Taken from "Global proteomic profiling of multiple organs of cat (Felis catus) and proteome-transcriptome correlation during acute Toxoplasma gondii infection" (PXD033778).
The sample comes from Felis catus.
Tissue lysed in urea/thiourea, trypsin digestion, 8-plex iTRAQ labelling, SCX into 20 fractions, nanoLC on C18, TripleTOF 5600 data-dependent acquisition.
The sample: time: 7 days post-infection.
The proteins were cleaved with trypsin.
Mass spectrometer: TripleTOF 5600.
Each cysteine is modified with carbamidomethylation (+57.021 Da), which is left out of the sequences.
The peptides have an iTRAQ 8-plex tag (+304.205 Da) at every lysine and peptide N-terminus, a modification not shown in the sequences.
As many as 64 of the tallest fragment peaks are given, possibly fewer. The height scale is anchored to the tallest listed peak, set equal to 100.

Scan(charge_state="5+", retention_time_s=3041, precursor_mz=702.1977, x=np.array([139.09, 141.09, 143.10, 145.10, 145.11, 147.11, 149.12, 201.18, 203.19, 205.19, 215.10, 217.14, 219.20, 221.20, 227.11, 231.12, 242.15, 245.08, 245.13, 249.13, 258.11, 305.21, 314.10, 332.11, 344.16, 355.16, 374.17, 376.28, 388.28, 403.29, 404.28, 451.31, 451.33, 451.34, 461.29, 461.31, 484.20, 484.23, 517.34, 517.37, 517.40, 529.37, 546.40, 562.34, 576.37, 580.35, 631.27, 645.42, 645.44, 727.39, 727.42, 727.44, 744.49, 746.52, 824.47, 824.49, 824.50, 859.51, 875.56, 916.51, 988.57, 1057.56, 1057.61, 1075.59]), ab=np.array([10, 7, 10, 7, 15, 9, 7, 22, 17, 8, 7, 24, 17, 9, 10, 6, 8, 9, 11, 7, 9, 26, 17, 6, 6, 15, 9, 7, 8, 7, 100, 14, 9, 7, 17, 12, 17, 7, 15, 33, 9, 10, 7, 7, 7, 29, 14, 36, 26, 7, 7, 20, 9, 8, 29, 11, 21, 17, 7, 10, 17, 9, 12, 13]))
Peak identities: [(451.31, "y1"), (580.35, "y2"), (727.42, "y3"), (824.49, "y4"), (404.28, "b1"), (517.37, "b2"), (645.42, "b3"), (744.49, "b4"), (859.51, "b5"), (988.57, "b6"), (1075.59, "b7"), (562.34, "y2-H2O"), (376.28, "a1"), (332.11, "int(DES)"), (484.20, "int(PEQE)"), (631.27, "int(PEQEF)"), (305.21, "whole tag")]
Best candidate: VLQVDESIIKPEQEFFTAPFEK, very strong, 99%
Mods: only the fixed ones
Formula: C142[13C]21H256N35[15N]3O46
Backbone bonds with an ion: 11 of 21
Taxon: Felis catus
Precursor neutral mass: 3505.952 Da
Order taken from the database: I8-A18